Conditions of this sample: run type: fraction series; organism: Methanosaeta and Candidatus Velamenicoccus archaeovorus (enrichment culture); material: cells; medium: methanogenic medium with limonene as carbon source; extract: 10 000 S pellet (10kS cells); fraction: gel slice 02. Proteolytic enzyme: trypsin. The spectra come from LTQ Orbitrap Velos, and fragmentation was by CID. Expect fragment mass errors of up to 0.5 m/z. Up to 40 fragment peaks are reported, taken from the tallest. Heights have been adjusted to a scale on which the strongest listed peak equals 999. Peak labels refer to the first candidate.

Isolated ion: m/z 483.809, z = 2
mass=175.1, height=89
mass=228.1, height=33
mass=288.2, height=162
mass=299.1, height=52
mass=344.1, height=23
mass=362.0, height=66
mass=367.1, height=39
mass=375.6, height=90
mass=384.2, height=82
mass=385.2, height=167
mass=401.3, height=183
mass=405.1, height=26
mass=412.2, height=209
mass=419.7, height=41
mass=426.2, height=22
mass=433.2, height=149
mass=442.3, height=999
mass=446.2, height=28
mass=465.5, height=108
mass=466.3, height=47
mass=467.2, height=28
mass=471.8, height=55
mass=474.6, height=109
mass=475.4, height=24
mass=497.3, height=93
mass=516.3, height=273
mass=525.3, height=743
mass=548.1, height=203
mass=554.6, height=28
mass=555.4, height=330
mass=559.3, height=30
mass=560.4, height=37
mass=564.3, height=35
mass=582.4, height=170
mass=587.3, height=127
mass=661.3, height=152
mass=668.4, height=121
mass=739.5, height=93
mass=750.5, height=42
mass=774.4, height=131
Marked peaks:
- y1, 175.1
- b3, 228.1
- y2, 288.2
- b4, 299.1
- a5, 384.2
- y3, 385.2
- b5, 412.2
- y4, 442.3
- p-18^2, 474.6
- a6, 497.3
- b6, 525.3
- y5, 555.4
- b7-18, 564.3
- b7, 582.4
- b8-18, 661.3
- y6, 668.4
- y7, 739.5
- b9-18, 774.4
Best candidate: AGVALLGPLR
Estimated confidence: very strong, 99%
Could also be: none found
Mods: none
Formula: C44H79N13O11
Monoisotopic mass: 965.6022 Da
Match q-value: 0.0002